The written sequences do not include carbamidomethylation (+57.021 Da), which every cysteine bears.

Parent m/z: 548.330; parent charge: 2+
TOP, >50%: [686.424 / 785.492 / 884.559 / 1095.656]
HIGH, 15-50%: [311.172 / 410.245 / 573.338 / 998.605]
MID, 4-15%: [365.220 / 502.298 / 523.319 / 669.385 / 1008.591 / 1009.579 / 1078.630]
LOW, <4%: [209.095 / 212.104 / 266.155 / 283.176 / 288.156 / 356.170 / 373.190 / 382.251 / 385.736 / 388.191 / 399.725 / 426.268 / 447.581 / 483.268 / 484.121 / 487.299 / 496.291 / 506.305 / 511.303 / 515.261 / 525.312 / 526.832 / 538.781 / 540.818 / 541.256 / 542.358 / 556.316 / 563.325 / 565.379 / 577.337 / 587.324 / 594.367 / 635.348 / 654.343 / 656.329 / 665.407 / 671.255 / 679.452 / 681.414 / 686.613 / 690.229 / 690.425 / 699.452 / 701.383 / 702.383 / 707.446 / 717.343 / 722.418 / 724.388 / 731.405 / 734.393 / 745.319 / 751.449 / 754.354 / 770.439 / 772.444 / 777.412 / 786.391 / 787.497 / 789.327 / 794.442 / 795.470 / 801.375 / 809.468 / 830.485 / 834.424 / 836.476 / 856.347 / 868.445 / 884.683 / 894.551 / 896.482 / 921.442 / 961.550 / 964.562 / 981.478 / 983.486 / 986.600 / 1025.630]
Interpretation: PNVVIALAGNK (prob. 99%)
Mods: none; Explained intensity: 72%; Order not fixed by the main ion series: A8-K11
Identified fragments: 212.10 [b2], 283.18 [a3], 311.17 [b3], 410.25 [b4], 502.30 [y5], 506.31 [b5-NH3], 523.32 [b5], 556.32 [y6-NH3], 573.34 [y6], 577.34 [b6-NH3], 594.37 [b6], 679.45 [a7], 686.42 [y7], 690.43 [b7-NH3], 707.45 [b7], 785.49 [y8], 884.56 [y9], 998.61 [y10], 1095.66 [precursor]

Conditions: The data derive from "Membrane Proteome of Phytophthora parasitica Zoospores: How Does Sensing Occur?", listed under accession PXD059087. Taxonomy: Phytophthora nicotianae. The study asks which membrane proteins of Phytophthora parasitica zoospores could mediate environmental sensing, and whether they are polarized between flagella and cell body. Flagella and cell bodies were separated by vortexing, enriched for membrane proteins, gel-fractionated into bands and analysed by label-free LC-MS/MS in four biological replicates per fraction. Sample details: material: zoospore flagella membrane fraction; time: zoospore stage; medium: V8 liquid medium, then 2% water agar for 7 days, zoospores released in water; extract: membrane-enriched (Mem-PER), SDS-PAGE gel band in-gel tryptic digest. The peptides result from digestion with trypsin. For these measurements the instrument was timsTOF Pro.